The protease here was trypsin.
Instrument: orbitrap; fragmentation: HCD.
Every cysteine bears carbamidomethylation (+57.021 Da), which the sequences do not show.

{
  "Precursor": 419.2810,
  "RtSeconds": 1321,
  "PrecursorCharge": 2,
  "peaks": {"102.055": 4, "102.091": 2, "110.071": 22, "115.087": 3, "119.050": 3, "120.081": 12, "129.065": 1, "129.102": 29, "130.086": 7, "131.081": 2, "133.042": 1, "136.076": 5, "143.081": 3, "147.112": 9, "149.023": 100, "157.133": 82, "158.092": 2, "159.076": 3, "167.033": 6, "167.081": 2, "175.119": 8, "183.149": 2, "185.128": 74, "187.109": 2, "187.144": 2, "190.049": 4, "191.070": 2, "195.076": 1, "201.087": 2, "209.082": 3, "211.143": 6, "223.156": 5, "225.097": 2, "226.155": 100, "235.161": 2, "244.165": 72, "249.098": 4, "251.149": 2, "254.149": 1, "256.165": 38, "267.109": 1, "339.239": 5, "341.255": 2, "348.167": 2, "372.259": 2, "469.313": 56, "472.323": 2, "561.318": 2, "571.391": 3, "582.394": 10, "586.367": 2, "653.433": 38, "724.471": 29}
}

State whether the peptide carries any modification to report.
The answer is no.

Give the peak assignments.
147.112 is y1 +K, 244.165 is y2 +P, 372.259 is y3 +K, 469.313 is y4 +P, 235.161 is y4(2+), 582.394 is y5 +L, 653.433 is y6 +A, 724.471 is y7 +A, 185.128 is b2 +LA, 256.165 is b3 +A, 129.102 is y1-H2O, 130.086 is y1-NH3, 226.155 is y2-H2O, 157.133 is a2, 115.087 is internal AA-CO, 143.081 is internal AA, 183.149 is internal LP-CO, 211.143 is internal LP, 339.239 is internal LPK

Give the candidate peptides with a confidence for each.
LAALPKPK [confident, 99%]

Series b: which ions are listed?
b2 and b3.

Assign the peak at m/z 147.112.
Identity of m/z 147.112: y1 - the last residue (K), charge 1+.

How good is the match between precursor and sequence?
We calculate m/z 419.2815, so the error is -1.1 ppm.